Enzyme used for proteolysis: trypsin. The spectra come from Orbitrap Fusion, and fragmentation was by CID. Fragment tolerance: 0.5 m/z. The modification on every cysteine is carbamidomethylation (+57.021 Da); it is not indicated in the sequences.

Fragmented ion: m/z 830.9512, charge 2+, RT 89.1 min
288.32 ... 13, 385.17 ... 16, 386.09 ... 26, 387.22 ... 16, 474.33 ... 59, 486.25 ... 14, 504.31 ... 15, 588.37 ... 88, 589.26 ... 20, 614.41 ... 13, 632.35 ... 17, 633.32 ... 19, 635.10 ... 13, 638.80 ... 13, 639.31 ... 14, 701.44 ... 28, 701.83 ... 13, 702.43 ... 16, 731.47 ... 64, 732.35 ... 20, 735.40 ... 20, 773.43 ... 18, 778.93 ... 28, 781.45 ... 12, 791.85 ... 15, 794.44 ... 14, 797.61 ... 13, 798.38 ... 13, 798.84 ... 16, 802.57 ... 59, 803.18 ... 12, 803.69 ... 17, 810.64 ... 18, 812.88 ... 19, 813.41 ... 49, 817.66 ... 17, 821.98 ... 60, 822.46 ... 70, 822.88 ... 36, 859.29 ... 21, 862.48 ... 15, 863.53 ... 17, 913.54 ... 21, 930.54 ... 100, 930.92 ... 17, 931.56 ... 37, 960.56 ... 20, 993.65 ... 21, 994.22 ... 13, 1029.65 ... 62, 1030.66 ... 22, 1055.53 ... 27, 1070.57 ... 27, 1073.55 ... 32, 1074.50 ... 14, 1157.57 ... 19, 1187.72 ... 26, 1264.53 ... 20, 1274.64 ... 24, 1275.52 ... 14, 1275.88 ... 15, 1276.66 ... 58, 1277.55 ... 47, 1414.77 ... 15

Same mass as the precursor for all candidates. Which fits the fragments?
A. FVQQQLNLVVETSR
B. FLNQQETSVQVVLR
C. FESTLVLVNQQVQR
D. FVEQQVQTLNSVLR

Final answer: D, FVEQQVQTLNSVLR.

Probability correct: 99%
Matched peaks: 930.54 [y8+]; 588.37 [y5+]; 731.47 [b6+]; 1029.65 [y9+]; 821.98 [p-H2O++]; 802.57 [y7+]; 474.33 [y4+]; 1073.55 [b9+]; 701.44 [y6+]; 1055.53 [b9-H2O+]; 1187.72 [b10+]; 1274.64 [b11+]; 1030.66 [y9+ iso1]; 913.54 [y8-NH3+]; 960.56 [b8+]; 732.35 [b6+ iso1]; 589.26 [y5+ iso1]; 1157.57 [y10+]; 632.35 [b5+]; 504.31 [b4+]; 1414.77 [y12+]; 1074.50 [b9+ iso1]; 486.25 [b4-H2O+]; 1275.52 [b11+ iso1]; 288.32 [y2+]; 614.41 [b5-H2O+]